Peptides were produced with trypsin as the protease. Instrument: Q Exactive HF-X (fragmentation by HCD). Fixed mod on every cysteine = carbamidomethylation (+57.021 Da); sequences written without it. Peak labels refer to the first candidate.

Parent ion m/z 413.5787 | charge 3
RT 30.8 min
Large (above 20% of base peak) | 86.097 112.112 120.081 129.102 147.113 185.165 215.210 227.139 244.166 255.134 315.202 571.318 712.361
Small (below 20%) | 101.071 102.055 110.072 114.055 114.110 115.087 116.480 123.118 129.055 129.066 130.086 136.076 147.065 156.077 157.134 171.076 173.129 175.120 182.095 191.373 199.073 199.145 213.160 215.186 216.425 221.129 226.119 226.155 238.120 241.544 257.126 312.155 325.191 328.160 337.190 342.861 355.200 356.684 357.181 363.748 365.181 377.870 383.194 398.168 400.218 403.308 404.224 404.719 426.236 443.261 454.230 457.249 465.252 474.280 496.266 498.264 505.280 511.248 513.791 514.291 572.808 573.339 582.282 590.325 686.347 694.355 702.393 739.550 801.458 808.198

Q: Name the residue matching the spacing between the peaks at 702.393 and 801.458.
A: Measured gap 99.065 versus residue mass 99.068: a match to valine (V).

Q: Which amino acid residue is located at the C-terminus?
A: That is lysine (K).

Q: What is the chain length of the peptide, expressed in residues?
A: Residues: 11.

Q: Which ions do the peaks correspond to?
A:
  86.10 Imm-L/I
  101.07 Imm-Q
  102.06 Imm-E
  129.10 y1-H2O
  130.09 y1-NH3
  147.11 y1
  185.17 a2
  213.16 b2
  325.19 int PQV
  342.86 y9^3+
  454.23 int PQVE
  457.25 y4-NH3
  474.28 y4
  505.28 y9-NH3^2+
  513.79 y9^2+
  514.29 y9^2+ M+1
  702.39 y6
  801.46 y7

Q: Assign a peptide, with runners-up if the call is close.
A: VIPQVEVGNRK (0.99)